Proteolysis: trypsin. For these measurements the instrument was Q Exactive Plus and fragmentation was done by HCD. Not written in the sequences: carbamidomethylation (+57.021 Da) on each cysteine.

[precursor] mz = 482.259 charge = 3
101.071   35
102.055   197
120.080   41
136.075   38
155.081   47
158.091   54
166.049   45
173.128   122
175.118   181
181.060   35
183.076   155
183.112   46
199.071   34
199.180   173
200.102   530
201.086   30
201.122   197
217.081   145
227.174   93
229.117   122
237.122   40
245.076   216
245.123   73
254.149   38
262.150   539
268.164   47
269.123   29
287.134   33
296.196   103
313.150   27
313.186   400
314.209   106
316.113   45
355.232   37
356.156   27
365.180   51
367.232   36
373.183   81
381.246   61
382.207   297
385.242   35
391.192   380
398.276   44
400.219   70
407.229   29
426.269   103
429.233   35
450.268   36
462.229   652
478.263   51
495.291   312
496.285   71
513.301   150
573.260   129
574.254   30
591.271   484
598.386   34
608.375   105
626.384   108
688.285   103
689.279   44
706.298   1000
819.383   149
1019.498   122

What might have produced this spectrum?
AQLISLLDEAESR [very strong, 99%]

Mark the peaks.
101.071 → Q immonium
102.055 → E immonium
158.091 → y1-NH3
173.128 → int(IS-CO)
175.118 → y1
183.076 → b2-NH3
183.112 → int(IS-H2O)
199.071 → int(ES-H2O)
199.180 → int(LI-CO)
200.102 → b2
201.086 → int(EA)
201.122 → int(IS)
217.081 → int(ES)
227.174 → int(LI)
229.117 → int(LD)
245.076 → int(DE)
245.123 → y2-NH3
262.150 → y2
287.134 → y5-H2O^2
313.186 → b3
316.113 → int(DEA)
355.232 → int(QLI)
373.183 → y3-H2O
391.192 → y3
398.276 → a4
426.269 → b4
429.233 → int(SLLD)
462.229 → y4
495.291 → b5-H2O
513.301 → b5
573.260 → y5-H2O
591.271 → y5
598.386 → a6
608.375 → b6-H2O
626.384 → b6
688.285 → y6-H2O
706.298 → y6
819.383 → y7
1019.498 → y9

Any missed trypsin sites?
It has none.

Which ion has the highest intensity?
m/z 706.298 is y6: the last 6 residues (DEAESR), charge 1+.

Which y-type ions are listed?
y1, y2, y3, y4, y5, y6, y7 and y9.

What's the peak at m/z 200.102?
m/z 200.102 is labelled b2, which refers to the first 2 residues (AQ), charge 1+.